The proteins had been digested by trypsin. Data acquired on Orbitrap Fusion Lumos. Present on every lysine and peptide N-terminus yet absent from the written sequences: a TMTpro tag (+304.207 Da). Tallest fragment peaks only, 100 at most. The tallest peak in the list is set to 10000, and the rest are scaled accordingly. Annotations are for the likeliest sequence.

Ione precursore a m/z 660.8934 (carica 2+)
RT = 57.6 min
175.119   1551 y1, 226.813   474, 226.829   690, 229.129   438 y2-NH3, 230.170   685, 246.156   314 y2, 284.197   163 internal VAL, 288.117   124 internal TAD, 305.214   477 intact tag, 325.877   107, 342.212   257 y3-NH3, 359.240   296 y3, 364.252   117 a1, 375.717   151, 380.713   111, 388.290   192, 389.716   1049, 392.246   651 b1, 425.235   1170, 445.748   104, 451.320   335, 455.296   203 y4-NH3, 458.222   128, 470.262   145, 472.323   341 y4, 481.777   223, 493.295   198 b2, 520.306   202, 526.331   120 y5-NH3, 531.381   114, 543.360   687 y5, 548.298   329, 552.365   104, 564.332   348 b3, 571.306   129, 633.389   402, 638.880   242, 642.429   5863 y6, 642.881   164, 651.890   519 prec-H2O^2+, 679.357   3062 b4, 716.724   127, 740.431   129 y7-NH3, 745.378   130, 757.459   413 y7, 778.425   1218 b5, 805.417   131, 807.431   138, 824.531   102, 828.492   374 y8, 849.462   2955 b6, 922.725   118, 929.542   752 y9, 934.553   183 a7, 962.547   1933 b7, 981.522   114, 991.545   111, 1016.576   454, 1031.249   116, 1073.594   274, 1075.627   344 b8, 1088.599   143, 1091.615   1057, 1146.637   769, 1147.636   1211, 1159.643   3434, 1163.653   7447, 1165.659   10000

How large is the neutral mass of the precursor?
The neutral mass is 1319.772 Da, from (m/z − 1.00728) × 2.

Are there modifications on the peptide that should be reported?
No modifications to list.

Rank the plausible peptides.
  STADVALIAR (prob. 99%)

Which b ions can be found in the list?
b1, b2, b3, b4, b5, b6, b7 and b8.

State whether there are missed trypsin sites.
None were missed.

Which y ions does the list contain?
y1, y2, y3, y4, y5, y6, y7, y8 and y9.

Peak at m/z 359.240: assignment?
That peak, m/z 359.240, is y3: the last 3 residues (IAR), charge 1+.